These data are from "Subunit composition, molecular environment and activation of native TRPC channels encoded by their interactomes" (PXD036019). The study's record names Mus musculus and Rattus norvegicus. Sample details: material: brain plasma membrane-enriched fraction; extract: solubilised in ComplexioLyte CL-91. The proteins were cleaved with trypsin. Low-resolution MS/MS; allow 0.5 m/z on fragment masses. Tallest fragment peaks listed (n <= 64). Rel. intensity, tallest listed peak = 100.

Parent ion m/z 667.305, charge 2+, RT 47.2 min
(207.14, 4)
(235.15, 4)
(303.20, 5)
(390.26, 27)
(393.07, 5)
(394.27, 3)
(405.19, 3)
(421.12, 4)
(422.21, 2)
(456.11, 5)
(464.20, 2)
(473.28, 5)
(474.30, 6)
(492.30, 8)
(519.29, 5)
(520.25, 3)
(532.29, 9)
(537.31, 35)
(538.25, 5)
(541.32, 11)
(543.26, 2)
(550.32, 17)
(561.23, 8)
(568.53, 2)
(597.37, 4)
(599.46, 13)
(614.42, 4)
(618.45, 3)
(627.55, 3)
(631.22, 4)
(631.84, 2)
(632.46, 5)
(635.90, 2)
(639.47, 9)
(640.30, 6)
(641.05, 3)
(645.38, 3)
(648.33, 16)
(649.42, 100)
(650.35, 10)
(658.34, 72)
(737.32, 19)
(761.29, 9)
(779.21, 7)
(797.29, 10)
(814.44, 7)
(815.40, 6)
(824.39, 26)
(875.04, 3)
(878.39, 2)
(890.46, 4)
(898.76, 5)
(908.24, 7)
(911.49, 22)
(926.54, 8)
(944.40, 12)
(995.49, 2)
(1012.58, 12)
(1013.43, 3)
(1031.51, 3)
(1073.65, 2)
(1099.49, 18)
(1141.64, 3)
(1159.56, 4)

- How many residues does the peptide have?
  12 residues long.

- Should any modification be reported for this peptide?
  No modification to report.

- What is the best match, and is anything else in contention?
  SFSTSSAEFSQR (prob. 99%)

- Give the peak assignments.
  207.14 [a2]; 235.15 [b2]; 303.20 [y2]; 390.26 [y3]; 405.19 [b4-H2O]; 492.30 [b5-H2O]; 519.29 [y4-H2O]; 537.31 [y4]; 538.25 [y4 13C]; 541.32 [y10-H2O(2+)]; 550.32 [y10(2+)]; 597.37 [b6]; 648.33 [y5-H2O]; 658.34 [prec-H2O(2+)]; 737.32 [y6]; 797.29 [b8]; 824.39 [y7]; 911.49 [y8]; 944.40 [b9]; 995.49 [y9-NH3]; 1012.58 [y9]; 1031.51 [b10]; 1099.49 [y10]; 1159.56 [b11]

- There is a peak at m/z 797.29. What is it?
  The ion at m/z 797.29 is b8, corresponding to the first 8 residues (SFSTSSAE), charge 1+.

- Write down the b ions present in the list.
  b2, b6, b8, b9, b10 and b11.

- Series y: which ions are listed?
  y2, y3, y4, y6, y7, y8, y9 and y10.

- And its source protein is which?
  Transient receptor potential cation channel subfamily C member 5 (Trpc5, Q8VD38, Rattus norvegicus), residues 770 to 781.